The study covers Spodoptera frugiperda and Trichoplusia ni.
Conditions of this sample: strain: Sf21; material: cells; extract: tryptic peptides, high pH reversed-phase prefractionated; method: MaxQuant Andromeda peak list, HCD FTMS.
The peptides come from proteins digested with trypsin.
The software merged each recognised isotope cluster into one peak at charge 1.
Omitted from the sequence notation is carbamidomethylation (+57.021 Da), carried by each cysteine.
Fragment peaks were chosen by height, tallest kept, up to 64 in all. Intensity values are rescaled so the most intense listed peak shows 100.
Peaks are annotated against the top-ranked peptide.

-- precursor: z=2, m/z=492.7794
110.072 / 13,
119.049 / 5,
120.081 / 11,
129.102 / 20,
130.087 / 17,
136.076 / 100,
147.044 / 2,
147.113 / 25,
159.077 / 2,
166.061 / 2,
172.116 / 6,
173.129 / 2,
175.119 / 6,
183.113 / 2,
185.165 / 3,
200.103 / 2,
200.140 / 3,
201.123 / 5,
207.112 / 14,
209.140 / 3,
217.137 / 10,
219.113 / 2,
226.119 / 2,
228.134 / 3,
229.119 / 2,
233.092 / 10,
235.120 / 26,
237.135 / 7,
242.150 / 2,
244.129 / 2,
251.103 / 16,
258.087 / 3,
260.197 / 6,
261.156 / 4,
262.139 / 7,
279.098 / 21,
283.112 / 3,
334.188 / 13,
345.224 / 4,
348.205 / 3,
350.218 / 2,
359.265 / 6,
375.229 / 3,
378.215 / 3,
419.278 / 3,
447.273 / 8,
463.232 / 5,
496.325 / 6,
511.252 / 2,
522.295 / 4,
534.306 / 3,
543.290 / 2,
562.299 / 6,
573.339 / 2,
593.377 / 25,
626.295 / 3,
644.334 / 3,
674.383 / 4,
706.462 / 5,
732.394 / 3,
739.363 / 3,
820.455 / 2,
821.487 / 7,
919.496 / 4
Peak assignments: [(147.113, "y1"), (260.197, "y2"), (359.265, "y3"), (496.325, "y4"), (593.377, "y5"), (706.462, "y6"), (821.487, "y7"), (279.098, "b2"), (626.295, "b5"), (129.102, "y1-H2O"), (130.087, "y1-NH3"), (345.224, "y6-NH3^2"), (251.103, "a2"), (201.123, "internal DL-CO"), (209.140, "internal HV-CO"), (229.119, "internal DL"), (235.120, "internal PH"), (237.135, "internal HV"), (334.188, "internal PHV"), (348.205, "internal LPH"), (350.218, "internal HVI"), (447.273, "internal LPHV"), (463.232, "internal DLPH"), (110.072, "imm H"), (136.076, "imm Y")]
Leading candidate: YDLPHVIK (firm)
Calculated mass: 983.5440 Da
Intensity explained: 69%
Precursor neutral mass: 983.544 Da
Order not shown by the fragments: none